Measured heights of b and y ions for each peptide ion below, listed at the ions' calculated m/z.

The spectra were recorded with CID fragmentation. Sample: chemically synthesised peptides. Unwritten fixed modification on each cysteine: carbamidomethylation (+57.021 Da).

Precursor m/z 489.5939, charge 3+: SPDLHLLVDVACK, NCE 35
185.092 9 b2
239.128 2 y4 2+
275.635 3 b5 2+
296.642 3 y5 2+
300.119 4 b3
307.143 4 y2
332.177 16 b6 2+
346.176 12 y6 2+
378.181 31 y3
388.719 45 b7 2+
402.718 4 y7 2+
413.203 1 b4
438.253 39 b8 2+
459.260 8 y8 2+
477.249 34 y4
495.766 4 b9 2+
527.789 11 y9 2+
545.301 11 b10 2+
550.262 16 b5
580.819 2 b11 2+
584.331 18 y10 2+
592.276 100 y5
641.845 98 y11 2+
660.834 2 b12 2+
663.346 23 b6
690.371 33 y12 2+
691.344 76 y6
776.430 26 b7
804.428 15 y7
875.499 8 b8
917.512 3 y8
990.525 5 b9

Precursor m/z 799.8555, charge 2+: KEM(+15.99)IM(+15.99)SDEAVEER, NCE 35
304.162 24 y2
433.204 18 y3
532.273 12 y4
603.310 24 y5
732.352 41 y6
735.808 100 y12 2+
847.379 12 y7
867.359 18 b7
934.411 35 y8
1081.447 24 y9
1166.507 6 b10
1194.531 12 y10
1295.549 12 b11
1341.566 6 y11

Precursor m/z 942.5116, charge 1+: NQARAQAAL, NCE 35
314.146 17 b3
402.235 3 y4
470.247 67 b4
473.272 4 y5
541.284 30 b5
629.373 14 y6
669.343 26 b6
700.410 33 y7
740.380 33 b7
811.417 100 b8
828.469 19 y8

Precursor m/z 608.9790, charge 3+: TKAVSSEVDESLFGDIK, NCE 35
216.626 1 y4 2+
230.150 4 b2
260.197 13 y2
346.703 2 y6 2+
352.185 2 b7 2+
375.224 11 y3
390.219 3 y7 2+
400.255 14 b4
401.719 8 b8 2+
432.245 44 y4
454.740 3 y8 2+
459.232 12 b9 2+
487.287 5 b5
512.253 10 y9 2+
523.754 20 b10 2+
561.787 10 y10 2+
567.270 17 b11 2+
574.320 11 b6
579.314 100 y5
623.812 10 b12 2+
669.825 2 y12 2+
692.398 23 y6
697.346 24 b13 2+
703.362 17 b7
713.341 11 y13 2+
725.857 10 b14 2+
762.875 1 y14 2+
779.430 26 y7
783.370 25 b15 2+
798.394 4 y15 2+
802.430 12 b8
839.912 17 b16 2+
908.472 9 y8
917.457 6 b9
1023.499 10 y9
1046.500 4 b10
1122.568 1 y10
1133.532 2 b11

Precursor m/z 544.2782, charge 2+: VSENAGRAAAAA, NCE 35
161.092 2 y2
232.129 3 y3
374.203 1 y5
428.717 7 b9 2+
430.193 2 b4
451.228 5 y10 2+
464.236 33 b10 2+
494.744 3 y11 2+
499.754 100 b11 2+
501.230 6 b5
530.305 1 y6
587.326 7 y7
658.363 1 y8
714.353 2 b7
772.406 2 y9
785.390 3 b8
856.427 14 b9
901.449 2 y10
927.464 16 b10

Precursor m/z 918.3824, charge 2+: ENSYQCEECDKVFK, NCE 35
294.181 31 y2
393.250 25 y3
521.345 62 y4
622.247 6 b5
636.372 19 y5
671.792 6 y10 2+
753.324 50 y11 2+
771.795 6 b12 2+
796.402 94 y6
845.330 6 b13 2+
853.861 69 y13 2+
911.320 12 b7
925.445 12 y7
1040.363 6 b8
1054.487 38 y8
1214.518 100 y9
1315.420 25 b10
1342.577 31 y10
1443.515 6 b11
1542.583 38 b12
1689.652 12 b13

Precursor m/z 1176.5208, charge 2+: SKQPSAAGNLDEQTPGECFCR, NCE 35
344.193 2 b3
482.218 2 y3
599.315 2 b6
642.249 14 y4
670.352 3 b7
727.373 2 b8
771.291 3 y5
828.313 6 y6
841.416 4 b9
855.900 2 b17 2+
912.886 1 y16 2+
925.365 100 y7
954.500 4 b10
956.402 1 y17 2+
1004.928 56 y18 2+
1009.450 2 b19 2+
1026.413 29 y8
1068.957 5 y19 2+
1069.527 35 b11
1133.005 2 y20 2+
1154.472 17 y9
1198.570 7 b12
1283.514 54 y10
1326.628 12 b13
1398.541 19 y11
1427.676 26 b14
1511.625 8 y12
1581.750 1 b16
1625.668 4 y13
1682.690 26 y14
1710.793 8 b17
1753.727 16 y15
1824.764 6 y16
1870.824 1 b18
1911.796 2 y17

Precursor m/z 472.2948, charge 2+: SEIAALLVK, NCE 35
147.113 2 y1
217.082 68 b2
246.181 6 y2
330.166 20 b3
359.265 10 y3
364.257 13 y7 2+
401.203 10 b4
428.779 7 y8 2+
543.386 17 y5
585.324 4 b6
614.424 57 y6
698.408 6 b7
727.508 100 y7
797.477 8 b8

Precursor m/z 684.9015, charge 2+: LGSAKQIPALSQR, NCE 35
258.145 2 b3
303.178 1 y2
329.182 4 b4
390.210 6 y3
398.240 1 b8 2+
457.277 7 b5
503.294 3 y4
520.814 4 y9 2+
556.333 5 y10 2+
574.331 3 y5
585.336 15 b6
599.849 7 y11 2+
628.359 4 y12 2+
671.383 100 y6
698.420 22 b7
784.468 35 y7
866.509 2 b9
912.526 48 y8
979.594 5 b10
1040.621 6 y9
1066.625 2 b11
1194.684 2 b12

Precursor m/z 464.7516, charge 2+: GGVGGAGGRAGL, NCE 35
189.123 3 y2
214.119 8 b3
260.160 5 y3
271.140 11 b4
301.174 3 y7 2+
328.162 9 b5
329.685 1 y8 2+
358.196 15 y9 2+
370.694 22 b10 2+
399.199 52 b6
407.730 24 y10 2+
416.262 5 y4
436.241 2 y11 2+
456.220 49 b7
473.283 23 y5
530.305 100 y6
601.342 23 y7
658.363 36 y8
669.343 12 b9
715.385 56 y9
740.380 8 b10
797.401 3 b11

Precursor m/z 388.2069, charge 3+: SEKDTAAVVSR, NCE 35
173.092 1 b3 2+
175.119 2 y1
181.113 5 y3 2+
217.082 3 b2
230.606 27 b4 2+
262.151 27 y2
266.166 23 y5 2+
316.648 19 b6 2+
345.177 4 b3
352.208 40 y7 2+
361.219 100 y3
401.701 35 b8 2+
451.235 11 b9 2+
460.204 33 b4
473.769 6 y9 2+
494.751 3 b10 2+
531.325 18 y5
561.251 1 b5
632.289 21 b6
703.326 39 b7
802.394 8 b8

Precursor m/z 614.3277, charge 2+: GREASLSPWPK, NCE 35
214.130 1 b2
244.166 31 y2
399.709 3 b8 2+
430.245 6 y3
492.749 1 b9 2+
501.242 3 b5
527.298 14 y4
541.275 5 b10 2+
585.817 1 y10 2+
701.358 21 b7
727.414 2 y6
798.410 3 b8
814.446 2 y7
885.483 2 y8
984.490 100 b9
1014.525 5 y9

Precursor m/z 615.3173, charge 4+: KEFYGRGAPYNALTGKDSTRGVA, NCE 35
417.227 1 y8 2+
445.738 3 y9 2+
496.262 3 y10 2+
503.294 1 y5
517.271 2 y15 3+
523.600 1 b14 3+
552.804 1 y11 2+
585.291 1 b10 2+
588.323 3 y12 2+
590.326 4 y6
623.648 2 b17 3+
630.998 2 y19 3+
642.312 3 b11 2+
645.344 1 y13 2+
677.831 7 b12 2+
685.352 2 y20 3+
686.341 4 b19 3+
705.353 11 y7
734.373 53 b13 2+
738.375 1 b20 3+
775.402 5 y15 2+
777.389 100 y22 3+
781.399 2 b6
784.896 2 b14 2+
813.407 2 b15 2+
833.448 1 y8
839.431 2 y17 2+
890.469 4 y9
991.517 4 y10